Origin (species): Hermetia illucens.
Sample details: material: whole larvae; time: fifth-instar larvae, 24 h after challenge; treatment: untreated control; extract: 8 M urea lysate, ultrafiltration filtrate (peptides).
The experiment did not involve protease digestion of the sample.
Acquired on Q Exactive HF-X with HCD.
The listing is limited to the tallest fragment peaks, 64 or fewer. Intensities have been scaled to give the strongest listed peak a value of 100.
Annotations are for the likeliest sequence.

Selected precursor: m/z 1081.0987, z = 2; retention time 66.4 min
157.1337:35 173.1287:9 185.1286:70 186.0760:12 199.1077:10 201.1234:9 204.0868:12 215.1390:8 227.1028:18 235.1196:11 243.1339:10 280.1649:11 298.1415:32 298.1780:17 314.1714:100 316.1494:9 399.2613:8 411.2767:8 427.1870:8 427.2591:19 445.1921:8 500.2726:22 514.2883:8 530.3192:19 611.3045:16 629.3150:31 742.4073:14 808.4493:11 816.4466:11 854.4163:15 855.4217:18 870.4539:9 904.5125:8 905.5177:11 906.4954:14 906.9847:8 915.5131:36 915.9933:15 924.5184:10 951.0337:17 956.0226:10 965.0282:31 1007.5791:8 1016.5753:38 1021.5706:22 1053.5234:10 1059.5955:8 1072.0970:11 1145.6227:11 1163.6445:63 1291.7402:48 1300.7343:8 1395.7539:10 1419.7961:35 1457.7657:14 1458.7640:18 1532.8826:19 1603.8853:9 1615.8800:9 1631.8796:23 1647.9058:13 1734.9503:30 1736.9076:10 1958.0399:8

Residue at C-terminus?
Residue: threonine (T).

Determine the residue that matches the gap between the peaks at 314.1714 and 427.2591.
The gap amounts to 113.0877; the matching residue is leucine or isoleucine (L/I) at residue mass 113.0841.

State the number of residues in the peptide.
20 residues long.

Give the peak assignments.
- 530.3192: y5
- 1016.5753: y10
- 1163.6445: y11
- 1291.7402: y12
- 1419.7961: y13
- 1532.8826: y14
- 1647.9058: y15
- 1734.9503: y16
- 924.5184: y17 2+
- 185.1286: b2
- 314.1714: b3
- 427.2591: b4
- 514.2883: b5
- 629.3150: b6
- 870.4539: b8
- 1145.6227: b10
- 1631.8796: b15
- 816.4466: b15 2+
- 965.0282: b18 2+
- 1021.5706: b19 2+
- 215.1390: y2-H2O
- 611.3045: b6-H2O
- 906.4954: b17-H2O 2+
- 906.9847: b17-NH3 2+
- 956.0226: b18-H2O 2+
- 157.1337: a2
- 399.2613: a4
- 1603.8853: a15
- 1072.0970: prec-H2O 2+
- 173.1287: internal-IS-CO
- 199.1077: internal-PT
- 201.1234: internal-IS
- 243.1339: internal-LE
- 280.1649: internal-PTV-H2O
- 298.1415: internal-ISD-H2O
- 298.1780: internal-PTV
- 316.1494: internal-ISD
- 445.1921: internal-EISD

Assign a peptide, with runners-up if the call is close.
ALEISDLQKFTGRTAPTVIT
Conf.: 99%

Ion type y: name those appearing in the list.
y5, y10, y11, y12, y13, y14, y15, y16 and y17.